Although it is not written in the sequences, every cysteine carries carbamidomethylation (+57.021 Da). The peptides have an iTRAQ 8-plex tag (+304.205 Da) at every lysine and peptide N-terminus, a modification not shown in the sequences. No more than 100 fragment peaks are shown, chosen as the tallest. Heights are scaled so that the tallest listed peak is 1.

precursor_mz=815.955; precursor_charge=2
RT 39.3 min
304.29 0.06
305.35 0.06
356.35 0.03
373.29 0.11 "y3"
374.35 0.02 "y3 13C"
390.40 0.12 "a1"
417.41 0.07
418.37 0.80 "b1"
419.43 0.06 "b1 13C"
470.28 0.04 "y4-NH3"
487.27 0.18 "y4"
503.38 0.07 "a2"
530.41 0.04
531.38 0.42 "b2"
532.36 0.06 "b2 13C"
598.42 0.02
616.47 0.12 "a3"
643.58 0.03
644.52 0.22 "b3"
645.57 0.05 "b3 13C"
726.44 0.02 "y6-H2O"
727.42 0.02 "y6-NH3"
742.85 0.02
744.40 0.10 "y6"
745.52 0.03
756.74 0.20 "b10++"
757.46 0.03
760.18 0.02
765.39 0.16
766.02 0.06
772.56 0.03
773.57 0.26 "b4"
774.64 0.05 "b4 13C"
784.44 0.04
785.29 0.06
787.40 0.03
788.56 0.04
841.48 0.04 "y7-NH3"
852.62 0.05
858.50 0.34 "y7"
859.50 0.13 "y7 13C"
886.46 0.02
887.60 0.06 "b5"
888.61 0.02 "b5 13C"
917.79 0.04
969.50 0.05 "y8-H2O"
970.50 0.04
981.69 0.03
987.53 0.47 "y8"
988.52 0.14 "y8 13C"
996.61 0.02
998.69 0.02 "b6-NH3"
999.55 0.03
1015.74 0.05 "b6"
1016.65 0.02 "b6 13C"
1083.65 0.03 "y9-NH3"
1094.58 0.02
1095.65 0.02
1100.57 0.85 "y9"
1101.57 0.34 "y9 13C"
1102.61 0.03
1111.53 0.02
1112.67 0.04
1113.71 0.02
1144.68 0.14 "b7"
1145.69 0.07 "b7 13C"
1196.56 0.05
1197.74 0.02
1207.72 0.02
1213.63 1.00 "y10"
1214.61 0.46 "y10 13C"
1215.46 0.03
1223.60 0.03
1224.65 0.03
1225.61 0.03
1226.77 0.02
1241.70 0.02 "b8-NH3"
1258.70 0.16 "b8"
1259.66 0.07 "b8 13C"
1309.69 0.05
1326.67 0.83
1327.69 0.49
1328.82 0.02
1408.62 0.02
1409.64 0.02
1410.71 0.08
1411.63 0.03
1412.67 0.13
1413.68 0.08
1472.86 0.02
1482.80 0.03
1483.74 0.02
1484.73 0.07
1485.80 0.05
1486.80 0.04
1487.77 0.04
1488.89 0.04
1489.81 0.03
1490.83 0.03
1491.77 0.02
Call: LIIENQENPRT, 99%
Calculated monoisotopic mass: 1629.8993 Da
Intensity explained: 67%
Bond coverage: 9 of 10
Measured neutral mass: 1629.895 Da

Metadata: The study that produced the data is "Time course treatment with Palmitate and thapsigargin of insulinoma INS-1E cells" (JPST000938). The specimen is from Rattus rattus. Recorded for this sample: material: INS-1E insulinoma cells; strain: INS-1E. Protein cleavage by trypsin. For these measurements the instrument was LTQ Orbitrap Velos and fragmentation was done by CID. The fragment scans are low resolution (about ±0.5 m/z).